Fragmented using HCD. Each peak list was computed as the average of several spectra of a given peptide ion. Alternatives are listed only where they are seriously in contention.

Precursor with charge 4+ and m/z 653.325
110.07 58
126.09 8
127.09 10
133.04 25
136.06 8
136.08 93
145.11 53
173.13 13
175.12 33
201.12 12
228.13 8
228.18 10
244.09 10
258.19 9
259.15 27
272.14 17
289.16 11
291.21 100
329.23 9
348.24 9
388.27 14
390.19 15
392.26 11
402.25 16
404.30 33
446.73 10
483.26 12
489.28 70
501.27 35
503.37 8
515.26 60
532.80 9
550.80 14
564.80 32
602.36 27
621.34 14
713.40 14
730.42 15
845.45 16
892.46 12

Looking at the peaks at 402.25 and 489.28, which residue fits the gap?
Spacing 87.03 -> serine (S), residue mass 87.03.

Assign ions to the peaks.
- y1+, 175.12
- y2+, 289.16
- y3+, 402.25
- y4+, 489.28
- y5+, 602.36
- y6+, 730.42
- y7+, 845.45
- b5++, 390.19
- b6+, 892.46
- b6++, 446.73
- b7++, 515.26
- b8++, 564.80
- b9++, 621.34
- y2-NH3+, 272.14
- y6-NH3+, 713.40
- int(IS-CO), 173.13
- int(IS), 201.12
- int(NI), 228.13
- int(DQ), 244.09
- imm(H), 110.07
- imm(C(cam)), 133.04
- imm(Y), 136.08
- intact tag, 145.11

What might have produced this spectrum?
#1 (+144.10)-VM(+15.99)HHNIHVISNC(+57.02)YDQISLNR [very high, 99%]